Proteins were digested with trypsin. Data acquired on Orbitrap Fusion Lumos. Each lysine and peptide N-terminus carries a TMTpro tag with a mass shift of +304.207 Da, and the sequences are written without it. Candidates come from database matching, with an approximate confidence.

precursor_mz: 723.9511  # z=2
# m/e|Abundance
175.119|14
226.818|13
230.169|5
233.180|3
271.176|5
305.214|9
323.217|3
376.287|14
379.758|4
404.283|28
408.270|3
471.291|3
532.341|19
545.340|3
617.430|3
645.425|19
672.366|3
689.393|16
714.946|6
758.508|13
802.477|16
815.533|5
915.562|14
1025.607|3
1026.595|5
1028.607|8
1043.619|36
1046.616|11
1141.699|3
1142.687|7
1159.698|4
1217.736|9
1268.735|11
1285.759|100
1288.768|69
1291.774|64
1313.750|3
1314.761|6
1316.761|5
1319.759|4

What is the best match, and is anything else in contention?
VQLLGSGSILR
Assignment confidence: 99%

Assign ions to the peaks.
175.119 = y1+, 271.176 = y2-NH3+, 305.214 = tag ion, 376.287 = a1+, 404.283 = b1+, 471.291 = y4-NH3+, 532.341 = b2+, 545.340 = y5+, 617.430 = a3+, 645.425 = b3+, 672.366 = y7-NH3+, 689.393 = y7+, 714.946 = prec-H2O++, 758.508 = b4+, 802.477 = y8+, 815.533 = b5+, 915.562 = y9+, 1025.607 = y10-H2O+, 1026.595 = y10-NH3+, 1028.607 = b8-H2O+, 1043.619 = y10+, 1046.616 = b8+, 1141.699 = b9-H2O+, 1159.698 = b9+

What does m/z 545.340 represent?
That's y5+ at m/z 545.340, in other words the last 5 residues (GSILR), charge 1+.

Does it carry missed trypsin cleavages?
Zero missed sites.